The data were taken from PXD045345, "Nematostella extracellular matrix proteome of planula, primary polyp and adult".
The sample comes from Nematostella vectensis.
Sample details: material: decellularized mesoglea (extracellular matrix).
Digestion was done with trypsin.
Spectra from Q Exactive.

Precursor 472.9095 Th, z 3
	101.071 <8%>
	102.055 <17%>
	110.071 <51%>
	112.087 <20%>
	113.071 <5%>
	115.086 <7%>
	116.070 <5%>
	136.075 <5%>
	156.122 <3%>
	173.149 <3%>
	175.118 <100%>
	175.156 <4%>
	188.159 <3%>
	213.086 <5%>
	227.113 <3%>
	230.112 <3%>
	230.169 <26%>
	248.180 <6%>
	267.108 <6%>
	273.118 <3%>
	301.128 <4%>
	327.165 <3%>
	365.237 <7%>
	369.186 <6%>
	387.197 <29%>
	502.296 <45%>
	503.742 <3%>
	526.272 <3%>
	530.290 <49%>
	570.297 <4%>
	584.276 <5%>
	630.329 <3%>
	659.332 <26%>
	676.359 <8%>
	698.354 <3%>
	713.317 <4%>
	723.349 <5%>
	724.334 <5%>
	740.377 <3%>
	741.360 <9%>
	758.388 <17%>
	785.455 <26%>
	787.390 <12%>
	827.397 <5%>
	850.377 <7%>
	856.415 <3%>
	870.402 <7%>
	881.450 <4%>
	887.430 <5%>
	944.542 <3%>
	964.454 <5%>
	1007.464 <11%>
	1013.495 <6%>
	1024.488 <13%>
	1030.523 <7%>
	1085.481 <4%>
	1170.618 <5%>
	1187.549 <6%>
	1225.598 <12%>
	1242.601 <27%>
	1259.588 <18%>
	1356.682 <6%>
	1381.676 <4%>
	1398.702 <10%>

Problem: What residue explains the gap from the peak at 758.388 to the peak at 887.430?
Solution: It works out to 129.042, which fits glutamate (E) (residue mass 129.043).

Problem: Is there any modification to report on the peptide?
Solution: Yes, record a TMT 6/10/11-plex tag on the N-terminus.

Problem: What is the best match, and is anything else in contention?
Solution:
1. [TMT6plex]-YHEQSRPDR (99%)

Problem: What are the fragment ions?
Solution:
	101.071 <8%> [imm Q]
	102.055 <17%> [imm E]
	110.071 <51%> [imm H]
	112.087 <20%> [imm R-NH3]
	113.071 <5%> [?]
	115.086 <7%> [?]
	116.070 <5%> [?]
	136.075 <5%> [imm Y]
	156.122 <3%> [?]
	173.149 <3%> [?]
	175.118 <100%> [y1]
	175.156 <4%> [?]
	188.159 <3%> [?]
	213.086 <5%> [PD internal]
	227.113 <3%> [?]
	230.112 <3%> [?]
	230.169 <26%> [intact tag]
	248.180 <6%> [?]
	267.108 <6%> [HE internal]
	273.118 <3%> [y2-NH3]
	301.128 <4%> [?]
	327.165 <3%> [?]
	365.237 <7%> [a1]
	369.186 <6%> [y3-H2O]
	387.197 <29%> [y3]
	502.296 <45%> [a2]
	503.742 <3%> [y8-H2O++]
	526.272 <3%> [y4-NH3]
	530.290 <49%> [b2]
	570.297 <4%> [?]
	584.276 <5%> [?]
	630.329 <3%> [y5]
	659.332 <26%> [b3]
	676.359 <8%> [?]
	698.354 <3%> [?]
	713.317 <4%> [?]
	723.349 <5%> [?]
	724.334 <5%> [?]
	740.377 <3%> [y6-H2O]
	741.360 <9%> [y6-NH3]
	758.388 <17%> [y6]
	785.455 <26%> [?]
	787.390 <12%> [b4]
	827.397 <5%> [?]
	850.377 <7%> [?]
	856.415 <3%> [b5-H2O]
	870.402 <7%> [y7-NH3]
	881.450 <4%> [?]
	887.430 <5%> [y7]
	944.542 <3%> [?]
	964.454 <5%> [?]
	1007.464 <11%> [y8-NH3]
	1013.495 <6%> [b6-NH3]
	1024.488 <13%> [y8]
	1030.523 <7%> [b6]
	1085.481 <4%> [?]
	1170.618 <5%> [?]
	1187.549 <6%> [?]
	1225.598 <12%> [?]
	1242.601 <27%> [b8]
	1259.588 <18%> [?]
	1356.682 <6%> [?]
	1381.676 <4%> [?]
	1398.702 <10%> [?]